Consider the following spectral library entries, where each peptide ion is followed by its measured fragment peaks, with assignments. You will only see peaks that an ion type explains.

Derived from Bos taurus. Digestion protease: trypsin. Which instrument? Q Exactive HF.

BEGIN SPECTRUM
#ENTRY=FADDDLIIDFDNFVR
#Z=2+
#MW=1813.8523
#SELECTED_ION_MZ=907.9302
peak_mz;rel. int.;annotation
175.1191;31;y_1
187.0710;11;internal AD
191.1175;18;a_2
199.1798;17;internal LI-CO
219.1121;26;b_2
227.1754;15;internal LI
334.1390;15;b_3
344.1451;18;internal DDL
346.0867;28;internal DDD
417.1257;13;internal ADDD
449.1692;11;b_4
459.1712;11;internal DDDL
535.2985;32;y_4
564.1920;16;b_5
649.2856;12;a_6
650.3188;15;y_5
677.2731;18;b_6
797.3966;44;y_6
912.4200;64;y_7
1025.5027;100;y_8
1138.5889;59;y_9
1251.6603;18;y_10
END SPECTRUM
Confidence: 99%

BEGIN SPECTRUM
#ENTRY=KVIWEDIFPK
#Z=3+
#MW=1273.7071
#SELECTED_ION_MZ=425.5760
peak_mz;rel. int.;annotation
102.0549;31;imm E
120.0809;71;imm F
129.1019;51;y_1-H2O
147.1132;47;y_1
159.0913;23;imm W
244.1667;100;y_2
377.6885;18;b_6-NH3++
391.2341;41;y_3
748.3875;23;y_6
771.3984;22;b_6
END SPECTRUM
Confidence: 99%